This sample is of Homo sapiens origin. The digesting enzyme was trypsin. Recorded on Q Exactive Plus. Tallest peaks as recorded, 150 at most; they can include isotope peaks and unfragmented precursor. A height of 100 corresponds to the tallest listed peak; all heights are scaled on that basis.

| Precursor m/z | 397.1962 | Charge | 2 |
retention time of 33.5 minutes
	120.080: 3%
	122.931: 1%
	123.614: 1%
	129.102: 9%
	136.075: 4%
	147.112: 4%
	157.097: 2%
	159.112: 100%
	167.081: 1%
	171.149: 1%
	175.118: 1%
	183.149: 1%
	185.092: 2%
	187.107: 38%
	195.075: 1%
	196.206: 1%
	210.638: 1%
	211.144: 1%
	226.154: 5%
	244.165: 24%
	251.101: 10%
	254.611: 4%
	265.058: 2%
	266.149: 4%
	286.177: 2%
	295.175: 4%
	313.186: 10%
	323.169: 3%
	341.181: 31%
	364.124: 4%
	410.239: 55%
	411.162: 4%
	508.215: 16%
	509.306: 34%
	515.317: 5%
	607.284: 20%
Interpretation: SVVPS[+79.9663]PK [99%]
Modifications: phosphorylation on S5
Mass error: -0.5 ppm
Share of listed intensity explained: 81%
Measured neutral mass: 792.378 Da
Labelled peaks: a2 at 159.112, y4-H3PO4 at 410.239, b2 at 187.107, y5-H3PO4 at 509.306, y2 at 244.165, y5 at 607.284, y4 at 508.215, y3-H3PO4 at 313.186, y1-H2O at 129.102, y2-H2O at 226.154, y1 at 147.112, y3 at 411.162, int(VPS[+79.9663]) at 364.124, y4²⁺ at 254.611, b3 at 286.177, int(PS[+79.9663]) at 265.058